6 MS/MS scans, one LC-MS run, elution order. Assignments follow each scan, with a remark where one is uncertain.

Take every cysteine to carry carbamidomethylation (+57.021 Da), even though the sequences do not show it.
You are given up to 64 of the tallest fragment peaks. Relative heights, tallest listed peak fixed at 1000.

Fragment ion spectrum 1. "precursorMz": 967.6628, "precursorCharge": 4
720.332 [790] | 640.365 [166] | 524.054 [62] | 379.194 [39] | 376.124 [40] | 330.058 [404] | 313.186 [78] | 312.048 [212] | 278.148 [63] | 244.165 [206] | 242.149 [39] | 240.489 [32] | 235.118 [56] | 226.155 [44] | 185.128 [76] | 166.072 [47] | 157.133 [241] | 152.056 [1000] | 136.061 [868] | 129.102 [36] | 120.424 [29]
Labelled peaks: -
Best match: no confident match

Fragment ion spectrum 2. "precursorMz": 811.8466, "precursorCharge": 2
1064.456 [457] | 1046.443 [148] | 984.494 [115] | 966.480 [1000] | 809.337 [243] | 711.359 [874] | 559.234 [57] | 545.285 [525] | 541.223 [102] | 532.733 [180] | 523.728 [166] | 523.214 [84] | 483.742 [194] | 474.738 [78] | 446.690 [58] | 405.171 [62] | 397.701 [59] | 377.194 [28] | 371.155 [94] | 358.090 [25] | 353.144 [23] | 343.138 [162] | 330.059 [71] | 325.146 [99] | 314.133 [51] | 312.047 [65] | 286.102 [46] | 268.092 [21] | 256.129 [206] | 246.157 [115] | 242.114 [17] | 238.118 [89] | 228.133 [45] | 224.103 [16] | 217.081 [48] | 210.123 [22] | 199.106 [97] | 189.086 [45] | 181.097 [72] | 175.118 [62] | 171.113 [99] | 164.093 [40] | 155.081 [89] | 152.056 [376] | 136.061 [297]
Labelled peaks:
* 175.12 = y1 +R
* 246.16 = y2 +A
* 377.19 = y3 +M
* 545.29 = y5 +PA
* 809.34 = y7 +PS(ph)
* 1064.46 = y10 +PGT
* 532.73 = y10²⁺
* 217.08 = b2 +DT
* 559.23 = b6
* 711.36 = y7-H3PO4
* 446.69 = y8-H2O²⁺
* 966.48 = y10-H3PO4
* 1046.44 = y10-H2O
* 483.74 = y10-H3PO4²⁺
* 523.73 = y10-H2O²⁺
* 286.10 = b3-H2O
* 541.22 = b6-H2O
* 189.09 = a2
* 155.08 = int. GP
* 171.11 = int. PT-CO
* 181.10 = int. PT-H2O
* 199.11 = int. PT
* 224.10 = int. SGP-H2O
* 238.12 = int. GPT-H2O
* 242.11 = int. SGP
* 256.13 = int. GPT
Best match: DTSGPTPGTPS(ph)PAMAR [90%]
Modifications: phosphorylation on S11
Chemical formula: C63H104N19O27PS
Explained intensity: 74%
Protein's organism: Homo sapiens

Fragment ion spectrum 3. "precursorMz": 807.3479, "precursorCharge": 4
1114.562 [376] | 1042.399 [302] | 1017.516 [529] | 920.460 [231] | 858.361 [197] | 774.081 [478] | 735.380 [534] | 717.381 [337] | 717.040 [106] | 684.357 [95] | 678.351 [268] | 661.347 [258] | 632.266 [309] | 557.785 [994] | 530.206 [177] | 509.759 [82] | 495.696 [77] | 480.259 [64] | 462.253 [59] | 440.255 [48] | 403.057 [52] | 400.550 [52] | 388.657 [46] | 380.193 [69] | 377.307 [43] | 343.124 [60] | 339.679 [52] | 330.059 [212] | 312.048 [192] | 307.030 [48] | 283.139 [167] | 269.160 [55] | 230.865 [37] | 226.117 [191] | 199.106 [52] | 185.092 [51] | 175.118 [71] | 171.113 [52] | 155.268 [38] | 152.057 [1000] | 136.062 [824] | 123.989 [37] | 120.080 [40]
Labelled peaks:
* 175.12 = y1 +R
* 480.26 = y4 +GTF
* 678.35 = y6 +PT
* 339.68 = y6²⁺
* 735.38 = y7 +G
* 920.46 = y9 +GQ
* 1017.52 = y10 +P
* 1114.56 = y11 +P
* 557.79 = y11²⁺
* 388.66 = b6²⁺
* 717.38 = y7-H2O
* 462.25 = b4-H3PO4
* 495.70 = b8-H2O²⁺
* 171.11 = int. PT-CO
* 199.11 = int. PT
* 226.12 = int. PQ
* 283.14 = int. PQG
* 380.19 = int. PPGQ
* 632.27 = int. PQGFSD
* 120.08 = Imm-F
Best match: RHS(ph)VSEMTSCPEPQGFSDPPGQGPTGTFR [50%]; alternatively RHSVS(ph)EMTSCPEPQGFSDPPGQGPTGTFR [25%]; alternatively RHSVSEMTS(ph)CPEPQGFSDPPGQGPTGTFR [5%]; alternatively anything else [20%]
Protein's organism: Homo sapiens

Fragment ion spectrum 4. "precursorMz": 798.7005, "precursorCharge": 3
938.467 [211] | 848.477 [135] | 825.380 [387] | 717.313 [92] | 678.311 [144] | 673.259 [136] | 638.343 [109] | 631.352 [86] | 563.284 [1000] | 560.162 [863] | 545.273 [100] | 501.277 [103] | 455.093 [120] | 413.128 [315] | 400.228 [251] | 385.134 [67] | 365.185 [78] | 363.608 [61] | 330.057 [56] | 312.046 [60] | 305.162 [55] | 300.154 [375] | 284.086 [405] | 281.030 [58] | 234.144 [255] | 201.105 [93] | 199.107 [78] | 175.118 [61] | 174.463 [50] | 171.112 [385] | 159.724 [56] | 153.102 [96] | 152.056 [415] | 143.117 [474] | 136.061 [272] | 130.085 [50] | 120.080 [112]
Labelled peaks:
* 175.12 = y1 +R
* 400.23 = y3 +PQ
* 501.28 = y4 +T
* 638.34 = y5 +H
* 848.48 = y7 +PI
* 171.11 = b2 +GL
* 300.15 = b3 +E
* 153.10 = b2-H2O
* 143.12 = a2
* 120.08 = Imm-F
Best match: GLEFPM(ox)TDLDMLS(ph)PIHTPQR [85%]; alternatively anything else [15%]
Modifications: oxidation on M6 and phosphorylation on S13
Chemical formula: C101H161N26O35PS2
Explained intensity: 27%
Protein's organism: Homo sapiens

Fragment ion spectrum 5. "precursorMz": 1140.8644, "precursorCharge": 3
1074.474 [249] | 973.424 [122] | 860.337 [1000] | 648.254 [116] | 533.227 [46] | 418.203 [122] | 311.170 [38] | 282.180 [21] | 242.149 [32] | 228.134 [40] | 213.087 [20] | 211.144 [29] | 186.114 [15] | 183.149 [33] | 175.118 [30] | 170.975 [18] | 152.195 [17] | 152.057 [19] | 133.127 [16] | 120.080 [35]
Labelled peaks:
* 175.12 = y1 +R
* 418.20 = y3 +NE
* 533.23 = y4 +D
* 648.25 = y5 +D
* 860.34 = y7 +PD
* 973.42 = y8 +I
* 1074.47 = y9 +T
* 228.13 = b2 +IN
* 183.15 = int. IP-CO
* 211.14 = int. IP
* 213.09 = int. PD
* 242.15 = int. IQ
* 311.17 = int. PNV
Best match: INSS(ph)PNVNTTASGVEDLNIIQVTIPDDDNER [50%]; alternatively INS(ph)SPNVNTTASGVEDLNIIQVTIPDDDNER [15%]; alternatively INSSPNVNTTAS(ph)GVEDLNIIQVTIPDDDNER [10%]; alternatively INSSPNVNT(ph)TASGVEDLNIIQVTIPDDDNER [5%]; alternatively anything else [20%]
Protein's organism: Homo sapiens

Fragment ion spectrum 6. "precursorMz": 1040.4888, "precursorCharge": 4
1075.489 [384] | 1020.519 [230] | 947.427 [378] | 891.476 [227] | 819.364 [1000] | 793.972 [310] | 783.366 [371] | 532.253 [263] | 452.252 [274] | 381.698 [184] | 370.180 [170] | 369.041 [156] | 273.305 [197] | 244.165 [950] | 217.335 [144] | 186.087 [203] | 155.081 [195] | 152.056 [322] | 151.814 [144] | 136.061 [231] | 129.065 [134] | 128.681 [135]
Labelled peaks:
* 244.17 = y2 +PK
* 532.25 = y4 +CQ
* 819.36 = y7 +SAE
* 947.43 = y8 +Q
* 1075.49 = y9 +Q
* 155.08 = b2 +GP
* 452.25 = b5 +LPS
* 891.48 = b10
* 1020.52 = b11 +E
* 129.07 = int. AG
* 186.09 = int. GQ
Best match: GPLPSPTAGLEESSGQGPSS(ph)PVALLGQVQDFQQSAECQPK [40%]; alternatively GPLPSPTAGLEESSGQGPS(ph)SPVALLGQVQDFQQSAECQPK [10%]; alternatively anything else [50%]

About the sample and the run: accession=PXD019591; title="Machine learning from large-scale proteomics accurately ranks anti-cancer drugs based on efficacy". Sample organism: Homo sapiens. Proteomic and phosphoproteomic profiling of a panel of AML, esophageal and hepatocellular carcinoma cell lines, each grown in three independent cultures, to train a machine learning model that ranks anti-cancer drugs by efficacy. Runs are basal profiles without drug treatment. Conditions of this sample: material: cancer cell line. Protease for the digest: trypsin. The mass spectrometer used for acquisition was Q Exactive Plus.